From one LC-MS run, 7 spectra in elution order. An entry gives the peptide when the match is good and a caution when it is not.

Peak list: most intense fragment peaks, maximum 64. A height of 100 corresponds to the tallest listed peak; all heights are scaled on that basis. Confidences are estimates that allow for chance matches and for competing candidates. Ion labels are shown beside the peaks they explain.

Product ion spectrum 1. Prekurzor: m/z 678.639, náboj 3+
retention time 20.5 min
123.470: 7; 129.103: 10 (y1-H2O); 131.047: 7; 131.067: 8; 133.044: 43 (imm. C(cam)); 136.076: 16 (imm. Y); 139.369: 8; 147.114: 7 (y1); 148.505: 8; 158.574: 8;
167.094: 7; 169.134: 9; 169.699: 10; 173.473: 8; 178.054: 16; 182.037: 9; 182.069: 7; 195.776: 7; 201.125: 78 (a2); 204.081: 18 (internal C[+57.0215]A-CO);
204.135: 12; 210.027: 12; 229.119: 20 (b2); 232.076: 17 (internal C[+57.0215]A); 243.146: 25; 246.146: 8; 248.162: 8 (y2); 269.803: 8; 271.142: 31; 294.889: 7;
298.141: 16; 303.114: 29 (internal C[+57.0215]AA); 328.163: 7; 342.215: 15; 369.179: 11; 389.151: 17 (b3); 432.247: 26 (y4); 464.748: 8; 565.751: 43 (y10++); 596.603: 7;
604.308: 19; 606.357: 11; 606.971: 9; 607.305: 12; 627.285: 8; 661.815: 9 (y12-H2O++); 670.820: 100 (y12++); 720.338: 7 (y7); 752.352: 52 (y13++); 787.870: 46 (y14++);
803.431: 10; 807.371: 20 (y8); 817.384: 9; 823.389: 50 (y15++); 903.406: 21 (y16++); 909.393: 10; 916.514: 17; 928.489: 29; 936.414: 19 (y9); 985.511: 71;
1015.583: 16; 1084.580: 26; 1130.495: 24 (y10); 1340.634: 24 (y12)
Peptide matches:
1) DLC[+57.0215]AAYPLH[+57.0215]ESGAC[+57.0215]PSTK	75%

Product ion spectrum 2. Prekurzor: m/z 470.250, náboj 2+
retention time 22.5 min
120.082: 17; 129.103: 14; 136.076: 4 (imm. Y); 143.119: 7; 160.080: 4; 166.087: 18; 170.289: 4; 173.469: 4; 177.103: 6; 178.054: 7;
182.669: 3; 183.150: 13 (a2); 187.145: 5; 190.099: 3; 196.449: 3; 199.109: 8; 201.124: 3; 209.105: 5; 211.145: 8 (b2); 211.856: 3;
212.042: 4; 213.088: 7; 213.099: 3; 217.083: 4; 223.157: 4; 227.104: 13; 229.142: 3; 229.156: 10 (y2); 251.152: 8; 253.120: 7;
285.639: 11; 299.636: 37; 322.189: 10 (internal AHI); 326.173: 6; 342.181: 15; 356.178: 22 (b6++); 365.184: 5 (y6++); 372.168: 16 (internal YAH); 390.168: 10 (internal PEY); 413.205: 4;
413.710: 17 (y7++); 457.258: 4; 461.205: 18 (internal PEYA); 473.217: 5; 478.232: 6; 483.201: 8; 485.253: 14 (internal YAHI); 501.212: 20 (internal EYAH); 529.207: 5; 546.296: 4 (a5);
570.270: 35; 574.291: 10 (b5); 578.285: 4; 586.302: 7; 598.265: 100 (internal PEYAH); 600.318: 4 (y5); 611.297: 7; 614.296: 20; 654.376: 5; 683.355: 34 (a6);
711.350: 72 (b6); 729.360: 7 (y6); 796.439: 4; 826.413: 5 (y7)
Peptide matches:
1) LPEYAHIP	95%
Theoretical neutral mass: 938.4862 Da; Taxon: Kuenenia stuttgartiensis; Order not shown by the fragments: Y4-A5, I7-P8

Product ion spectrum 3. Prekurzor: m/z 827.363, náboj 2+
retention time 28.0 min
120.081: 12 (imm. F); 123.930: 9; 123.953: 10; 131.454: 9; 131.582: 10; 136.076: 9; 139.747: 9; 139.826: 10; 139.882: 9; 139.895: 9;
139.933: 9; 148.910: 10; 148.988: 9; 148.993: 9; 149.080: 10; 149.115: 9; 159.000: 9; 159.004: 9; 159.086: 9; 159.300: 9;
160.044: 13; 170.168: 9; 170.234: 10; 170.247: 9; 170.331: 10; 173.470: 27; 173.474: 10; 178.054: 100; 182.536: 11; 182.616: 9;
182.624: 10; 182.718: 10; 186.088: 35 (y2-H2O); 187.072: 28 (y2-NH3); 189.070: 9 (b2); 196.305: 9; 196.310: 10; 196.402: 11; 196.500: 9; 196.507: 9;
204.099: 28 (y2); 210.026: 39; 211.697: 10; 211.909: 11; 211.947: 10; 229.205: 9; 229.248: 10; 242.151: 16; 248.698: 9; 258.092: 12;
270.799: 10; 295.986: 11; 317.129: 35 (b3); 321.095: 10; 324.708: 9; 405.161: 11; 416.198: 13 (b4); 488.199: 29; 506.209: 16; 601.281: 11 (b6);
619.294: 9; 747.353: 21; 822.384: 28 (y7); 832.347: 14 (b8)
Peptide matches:
1) GMQVGQC[+57.0215]APC[+57.0215]FTLQG	90%
Theoretical neutral mass: 1652.7109 Da; Taxon: Kuenenia stuttgartiensis; Order not shown by the fragments: G1-M2, G5-Q6, C7-A8, P9-L13, Q14-G15

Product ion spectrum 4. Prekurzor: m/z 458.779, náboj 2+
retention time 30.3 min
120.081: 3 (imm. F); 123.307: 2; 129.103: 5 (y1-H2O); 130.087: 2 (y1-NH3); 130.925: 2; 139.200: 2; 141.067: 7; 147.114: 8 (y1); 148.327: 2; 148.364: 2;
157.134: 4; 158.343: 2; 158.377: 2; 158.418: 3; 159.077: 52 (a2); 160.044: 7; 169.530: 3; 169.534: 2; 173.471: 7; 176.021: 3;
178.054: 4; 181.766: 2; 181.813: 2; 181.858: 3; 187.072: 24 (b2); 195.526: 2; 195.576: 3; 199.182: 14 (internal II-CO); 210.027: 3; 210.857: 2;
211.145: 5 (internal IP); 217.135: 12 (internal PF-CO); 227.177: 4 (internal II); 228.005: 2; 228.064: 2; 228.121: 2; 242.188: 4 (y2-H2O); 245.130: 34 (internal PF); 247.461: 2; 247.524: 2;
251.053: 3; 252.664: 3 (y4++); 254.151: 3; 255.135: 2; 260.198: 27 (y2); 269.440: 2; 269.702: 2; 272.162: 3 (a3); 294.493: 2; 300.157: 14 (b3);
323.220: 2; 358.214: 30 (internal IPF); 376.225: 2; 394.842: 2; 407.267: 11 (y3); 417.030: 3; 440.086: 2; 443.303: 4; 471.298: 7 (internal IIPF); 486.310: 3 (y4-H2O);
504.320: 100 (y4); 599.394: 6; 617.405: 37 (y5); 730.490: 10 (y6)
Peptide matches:
1) DAIIPFLK	99%
Theoretical neutral mass: 915.5430 Da; Order not shown by the fragments: D1-A2

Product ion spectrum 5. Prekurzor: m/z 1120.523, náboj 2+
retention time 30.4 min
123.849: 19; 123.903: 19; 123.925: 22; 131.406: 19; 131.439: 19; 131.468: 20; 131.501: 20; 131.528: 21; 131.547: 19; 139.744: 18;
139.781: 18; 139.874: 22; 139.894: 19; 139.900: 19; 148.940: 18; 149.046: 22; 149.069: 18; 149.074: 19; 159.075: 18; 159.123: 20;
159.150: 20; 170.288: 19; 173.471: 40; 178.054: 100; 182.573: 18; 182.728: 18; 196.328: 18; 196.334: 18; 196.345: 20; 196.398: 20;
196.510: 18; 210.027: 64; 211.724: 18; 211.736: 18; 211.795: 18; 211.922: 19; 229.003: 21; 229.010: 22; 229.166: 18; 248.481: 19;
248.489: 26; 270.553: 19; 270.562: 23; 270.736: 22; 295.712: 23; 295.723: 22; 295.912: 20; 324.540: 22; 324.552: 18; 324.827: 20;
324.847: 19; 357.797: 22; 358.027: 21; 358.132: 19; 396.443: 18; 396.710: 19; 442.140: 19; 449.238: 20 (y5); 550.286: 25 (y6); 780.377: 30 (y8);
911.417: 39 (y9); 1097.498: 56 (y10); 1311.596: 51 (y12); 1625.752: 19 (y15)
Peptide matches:
1) LDESGLTNVDVWMTETGASSK	90%
Theoretical neutral mass: 2239.0314 Da; Order not shown by the fragments: L1-L6, T7-V9, D10-V11, T14-E15, G17-K21

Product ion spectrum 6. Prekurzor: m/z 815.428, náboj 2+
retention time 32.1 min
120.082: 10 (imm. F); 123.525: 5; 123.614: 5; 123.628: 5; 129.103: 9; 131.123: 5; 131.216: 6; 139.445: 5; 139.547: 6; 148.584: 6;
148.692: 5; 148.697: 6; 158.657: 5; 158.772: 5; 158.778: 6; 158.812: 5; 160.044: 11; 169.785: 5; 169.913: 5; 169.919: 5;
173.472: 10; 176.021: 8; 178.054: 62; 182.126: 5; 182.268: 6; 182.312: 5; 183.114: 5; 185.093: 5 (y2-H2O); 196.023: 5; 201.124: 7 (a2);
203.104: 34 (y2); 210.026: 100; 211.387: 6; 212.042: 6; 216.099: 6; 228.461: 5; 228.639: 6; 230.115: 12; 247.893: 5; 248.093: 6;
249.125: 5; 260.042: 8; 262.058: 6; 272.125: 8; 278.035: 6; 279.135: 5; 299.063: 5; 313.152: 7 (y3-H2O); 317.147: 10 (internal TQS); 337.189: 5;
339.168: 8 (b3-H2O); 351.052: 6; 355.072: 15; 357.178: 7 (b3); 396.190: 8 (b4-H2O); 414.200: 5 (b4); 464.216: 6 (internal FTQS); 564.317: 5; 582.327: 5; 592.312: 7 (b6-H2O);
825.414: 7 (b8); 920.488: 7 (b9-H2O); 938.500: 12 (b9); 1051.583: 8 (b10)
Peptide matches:
1) EVQGPVSQILFTQSP	90%
Theoretical neutral mass: 1628.8410 Da; Taxon: Kuenenia stuttgartiensis; Order not shown by the fragments: E1-Q3, P5-Q8, F11-Q13, S14-P15

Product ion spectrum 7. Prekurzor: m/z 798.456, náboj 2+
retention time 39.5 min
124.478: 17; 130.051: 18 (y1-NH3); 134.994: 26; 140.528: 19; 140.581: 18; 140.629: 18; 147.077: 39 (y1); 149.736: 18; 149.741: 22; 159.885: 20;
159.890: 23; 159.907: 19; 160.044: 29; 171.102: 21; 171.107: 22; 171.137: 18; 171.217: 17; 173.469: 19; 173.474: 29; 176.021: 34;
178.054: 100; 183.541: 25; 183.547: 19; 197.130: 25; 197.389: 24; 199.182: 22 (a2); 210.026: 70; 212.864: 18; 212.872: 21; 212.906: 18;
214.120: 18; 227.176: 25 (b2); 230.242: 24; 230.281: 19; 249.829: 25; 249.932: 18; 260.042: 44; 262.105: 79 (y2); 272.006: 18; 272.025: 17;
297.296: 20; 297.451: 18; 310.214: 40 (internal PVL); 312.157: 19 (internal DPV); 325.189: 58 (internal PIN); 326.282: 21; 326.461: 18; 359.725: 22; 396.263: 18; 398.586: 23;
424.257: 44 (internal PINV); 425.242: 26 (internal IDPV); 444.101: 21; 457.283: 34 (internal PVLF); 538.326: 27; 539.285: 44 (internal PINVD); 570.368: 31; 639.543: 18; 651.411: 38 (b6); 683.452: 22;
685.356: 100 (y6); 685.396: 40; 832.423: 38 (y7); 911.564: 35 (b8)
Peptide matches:
1) ILIDPVLFPINVDQ	85%
Theoretical neutral mass: 1594.8970 Da; Taxon: Kuenenia stuttgartiensis; Order not shown by the fragments: I3-V6, P9-V12

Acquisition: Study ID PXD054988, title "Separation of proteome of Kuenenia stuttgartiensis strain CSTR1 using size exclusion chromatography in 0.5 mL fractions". The analysed material came from Candidatus Kuenenia stuttgartensis. Experimental condition: run type: fraction series; strain: CSTR1; material: cell extract; extract: size exclusion fraction F17 (0.5 mL); fraction: F17. The proteins were cleaved with trypsin. Fragmentation by HCD; spectra measured on Orbitrap Fusion.